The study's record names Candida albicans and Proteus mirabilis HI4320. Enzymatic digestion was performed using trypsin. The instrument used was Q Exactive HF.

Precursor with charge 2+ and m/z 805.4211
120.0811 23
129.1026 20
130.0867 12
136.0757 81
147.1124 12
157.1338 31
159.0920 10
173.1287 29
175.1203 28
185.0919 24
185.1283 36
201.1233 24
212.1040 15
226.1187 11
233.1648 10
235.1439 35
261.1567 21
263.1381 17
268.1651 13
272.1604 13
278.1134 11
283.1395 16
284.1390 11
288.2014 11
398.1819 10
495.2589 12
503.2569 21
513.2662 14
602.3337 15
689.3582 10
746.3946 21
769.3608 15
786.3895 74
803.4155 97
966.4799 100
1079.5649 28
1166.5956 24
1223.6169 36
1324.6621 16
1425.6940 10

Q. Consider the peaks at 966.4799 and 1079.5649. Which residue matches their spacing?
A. Gap of 113.0850 observed, consistent with residue mass 113.0841 for leucine or isoleucine (L/I).

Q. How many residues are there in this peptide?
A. The peptide has 15 residues.

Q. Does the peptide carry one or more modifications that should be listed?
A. No, none.

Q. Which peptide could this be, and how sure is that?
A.
#1 IATTGSLYGGSWQLR 0.99

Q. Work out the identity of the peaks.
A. 966.4799 is y8; 803.4155 is y7; 136.0757 is immonium Y; 786.3895 is y7-NH3; 185.1283 is b2; 1223.6169 is y11; 157.1338 is a2; 173.1287 is internal SL-CO; 1079.5649 is y9; 175.1203 is y1; 1166.5956 is y10; 201.1233 is internal SL; 746.3946 is y6; 1324.6621 is y12; 513.2662 is b6-H2O; 268.1651 is b3-H2O; 278.1134 is internal YGG; 288.2014 is y2; 159.0920 is immonium W